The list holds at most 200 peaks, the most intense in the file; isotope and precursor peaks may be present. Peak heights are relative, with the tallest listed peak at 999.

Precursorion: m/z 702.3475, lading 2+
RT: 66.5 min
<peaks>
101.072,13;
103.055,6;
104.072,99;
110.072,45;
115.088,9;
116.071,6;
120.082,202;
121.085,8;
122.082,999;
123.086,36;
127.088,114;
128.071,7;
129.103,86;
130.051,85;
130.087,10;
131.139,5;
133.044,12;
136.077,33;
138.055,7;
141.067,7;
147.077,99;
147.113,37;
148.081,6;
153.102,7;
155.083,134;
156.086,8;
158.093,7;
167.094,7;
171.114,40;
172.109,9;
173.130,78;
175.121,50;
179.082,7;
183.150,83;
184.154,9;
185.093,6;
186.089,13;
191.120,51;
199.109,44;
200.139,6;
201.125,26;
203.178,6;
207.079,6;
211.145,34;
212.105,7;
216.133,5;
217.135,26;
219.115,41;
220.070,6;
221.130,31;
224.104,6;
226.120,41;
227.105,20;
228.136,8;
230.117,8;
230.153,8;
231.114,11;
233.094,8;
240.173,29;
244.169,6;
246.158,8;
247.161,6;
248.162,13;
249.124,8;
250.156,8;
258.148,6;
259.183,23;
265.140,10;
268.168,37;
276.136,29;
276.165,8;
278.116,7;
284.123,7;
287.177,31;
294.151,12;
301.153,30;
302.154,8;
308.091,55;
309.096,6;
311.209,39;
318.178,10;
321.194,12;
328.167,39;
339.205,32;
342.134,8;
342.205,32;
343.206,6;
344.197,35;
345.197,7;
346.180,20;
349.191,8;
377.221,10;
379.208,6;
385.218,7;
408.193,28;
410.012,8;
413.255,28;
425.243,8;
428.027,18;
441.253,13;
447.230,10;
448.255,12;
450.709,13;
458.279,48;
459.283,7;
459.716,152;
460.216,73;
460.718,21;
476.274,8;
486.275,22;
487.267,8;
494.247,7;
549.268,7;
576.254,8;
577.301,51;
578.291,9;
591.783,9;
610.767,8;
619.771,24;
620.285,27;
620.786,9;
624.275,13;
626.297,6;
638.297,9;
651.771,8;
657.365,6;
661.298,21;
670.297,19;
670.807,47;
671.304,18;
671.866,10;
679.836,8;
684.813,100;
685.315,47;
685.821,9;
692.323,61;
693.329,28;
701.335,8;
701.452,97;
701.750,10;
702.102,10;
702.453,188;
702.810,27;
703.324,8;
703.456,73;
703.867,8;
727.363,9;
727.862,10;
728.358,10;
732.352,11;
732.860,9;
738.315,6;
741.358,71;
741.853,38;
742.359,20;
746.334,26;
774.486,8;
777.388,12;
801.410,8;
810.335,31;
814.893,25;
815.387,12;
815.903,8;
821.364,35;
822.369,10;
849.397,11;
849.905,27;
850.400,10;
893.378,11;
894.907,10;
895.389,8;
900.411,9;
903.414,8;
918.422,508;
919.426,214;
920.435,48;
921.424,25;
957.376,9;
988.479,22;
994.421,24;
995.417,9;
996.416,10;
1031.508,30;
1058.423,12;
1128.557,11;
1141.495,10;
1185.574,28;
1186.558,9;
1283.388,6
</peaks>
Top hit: FAGPLPEDEATTR - 0.99
Precursor error: +5.4 ppm | Explained intensity: 30% | Backbone bonds with an ion: 11 of 12 | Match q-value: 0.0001 | Observed mass: 1402.680 Da
Interpreted peaks:
- y8, 918.422
- y8 M+1, 919.426
- imm(F), 120.082
- y8++, 459.716
- y8++ M+1, 460.216
- y6, 692.323
- a2, 191.120
- y5, 577.301
- y1, 175.121
- y8 M+2, 920.435
- a5, 458.279
- b2, 219.115
- int. AGP, 226.120
- int. GPL, 268.168
- y7, 821.364
- int. AGPL, 339.205
- y9, 1031.508
- b3, 276.136
- y6 M+1, 693.329
- y11, 1185.574
- b5, 486.275
- y8++ M+2, 460.718
- y8-H2O++, 450.709
- y4, 448.255
- y10, 1128.557
- y3, 377.221
- y7 M+1, 822.369
- y8-H2O, 900.411
- int. PED, 342.134
- imm(F) M+1, 121.085
- y2, 276.165
- a5 M+1, 459.283
- y1-NH3, 158.093
Probably mixed in: TPFTM(ox)GETDNM(ox)K (2+, m/z 702.30): y1 147.113, b2 199.109, y2 294.151, b3 346.180, y3 408.193, b4 447.230, y7 810.335, y8 957.376, y9 1058.423

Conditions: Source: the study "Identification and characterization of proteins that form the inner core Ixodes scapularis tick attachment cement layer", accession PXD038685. The study covers Ixodes scapularis and Oryctolagus cuniculus. Recorded for this sample: extract: urea protein extract, trypsin digest. The digest was prepared with trypsin. The instrument was Q Exactive HF.